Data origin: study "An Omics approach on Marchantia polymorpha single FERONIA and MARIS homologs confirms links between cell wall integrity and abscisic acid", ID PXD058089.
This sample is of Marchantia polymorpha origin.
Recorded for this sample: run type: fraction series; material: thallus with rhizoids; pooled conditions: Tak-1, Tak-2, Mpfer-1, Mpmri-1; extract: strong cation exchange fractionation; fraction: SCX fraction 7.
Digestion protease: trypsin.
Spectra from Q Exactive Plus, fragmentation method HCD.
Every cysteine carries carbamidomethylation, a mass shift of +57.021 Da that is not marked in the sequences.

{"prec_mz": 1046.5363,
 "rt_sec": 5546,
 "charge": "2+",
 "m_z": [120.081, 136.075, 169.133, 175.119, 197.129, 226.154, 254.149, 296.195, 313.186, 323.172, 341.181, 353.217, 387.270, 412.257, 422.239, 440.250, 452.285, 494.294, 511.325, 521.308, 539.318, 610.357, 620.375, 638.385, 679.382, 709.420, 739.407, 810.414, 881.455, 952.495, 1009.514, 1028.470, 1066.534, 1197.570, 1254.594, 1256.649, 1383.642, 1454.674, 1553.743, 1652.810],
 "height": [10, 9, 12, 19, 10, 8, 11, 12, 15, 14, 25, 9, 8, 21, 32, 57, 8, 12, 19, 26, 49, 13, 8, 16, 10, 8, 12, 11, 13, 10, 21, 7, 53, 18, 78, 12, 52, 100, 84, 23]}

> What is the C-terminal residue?
Residue: arginine (R).

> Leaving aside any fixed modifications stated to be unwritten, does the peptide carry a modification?
No, nothing to report.

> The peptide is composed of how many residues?
Peptide length = 21 residues.

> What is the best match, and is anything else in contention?
1) VSGPVVVAEGMGGAAMYELVR	very strong

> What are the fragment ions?
175.119: y1; 387.270: y3; 679.382: y5; 810.414: y6; 881.455: y7; 952.495: y8; 1009.514: y9; 1066.534: y10; 1197.570: y11; 1254.594: y12; 1383.642: y13; 1454.674: y14; 1553.743: y15; 1652.810: y16; 341.181: b4; 440.250: b5; 539.318: b6; 638.385: b7; 709.420: b8; 323.172: b4-H2O; 422.239: b5-H2O; 521.308: b6-H2O; 620.375: b7-H2O; 313.186: a4; 412.257: a5; 511.325: a6; 169.133: int(PV-CO); 197.129: int(PV); 254.149: int(GPV); 296.195: int(PVV); 353.217: int(GPVV); 136.075: Imm-Y

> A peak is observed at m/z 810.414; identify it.
m/z: 810.414 | Ion: y6 | Description: the last 6 residues (MYELVR), charge 1+

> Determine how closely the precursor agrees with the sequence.
The computed m/z is 1046.5319; the error is therefore +4.2 ppm.

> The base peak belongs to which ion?
That peak, m/z 1454.674, is y14: the last 14 residues (AEGMGGAAMYELVR), charge 1+.

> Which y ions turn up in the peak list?
y1, y3, y5, y6, y7, y8, y9, y10, y11, y12, y13, y14, y15 and y16.